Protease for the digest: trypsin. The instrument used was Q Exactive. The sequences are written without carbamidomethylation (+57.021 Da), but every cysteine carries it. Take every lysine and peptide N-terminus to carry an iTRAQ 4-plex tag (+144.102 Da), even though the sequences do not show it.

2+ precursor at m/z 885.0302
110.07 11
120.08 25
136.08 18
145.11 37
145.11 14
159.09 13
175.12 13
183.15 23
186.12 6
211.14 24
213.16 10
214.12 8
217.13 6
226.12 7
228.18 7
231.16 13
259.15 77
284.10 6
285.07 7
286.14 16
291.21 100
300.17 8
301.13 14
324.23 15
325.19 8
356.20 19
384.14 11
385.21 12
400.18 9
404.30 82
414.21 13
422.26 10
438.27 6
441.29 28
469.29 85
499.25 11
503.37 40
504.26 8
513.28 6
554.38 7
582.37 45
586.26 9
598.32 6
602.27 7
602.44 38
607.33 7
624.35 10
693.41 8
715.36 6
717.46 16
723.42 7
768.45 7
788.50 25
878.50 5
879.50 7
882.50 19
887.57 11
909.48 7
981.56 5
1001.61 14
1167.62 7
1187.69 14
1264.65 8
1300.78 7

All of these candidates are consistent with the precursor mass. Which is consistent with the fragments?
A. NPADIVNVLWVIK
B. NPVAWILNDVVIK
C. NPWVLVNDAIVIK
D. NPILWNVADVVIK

Answer: D
Series b and y, matched ions: 5 for A, 8 for B, 5 for C and 18 for D.

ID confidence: confident, 99%
What each peak is: {"291.21": "y1", "404.30": "y2", "503.37": "y3", "602.44": "y4", "717.46": "y5", "788.50": "y6", "887.57": "y7", "1001.61": "y8", "1187.69": "y9", "1300.78": "y10", "259.15": "b1", "356.20": "b2", "469.29": "b3", "582.37": "b4", "768.45": "b5", "882.50": "b6", "981.56": "b7", "1167.62": "b9", "231.16": "a1", "441.29": "a3", "554.38": "a4", "183.15": "int. PI-CO", "186.12": "int. NV-CO", "211.14": "int. PI", "213.16": "int. VI", "214.12": "int. NV", "286.14": "int. VAD", "300.17": "int. LW", "301.13": "int. WN", "324.23": "int. PIL", "385.21": "int. VADV", "400.18": "int. NVAD", "414.21": "int. LWN", "513.28": "int. LWNV", "624.35": "int. PILWN", "723.42": "int. PILWNV", "159.09": "imm(W)", "145.11": "whole tag"}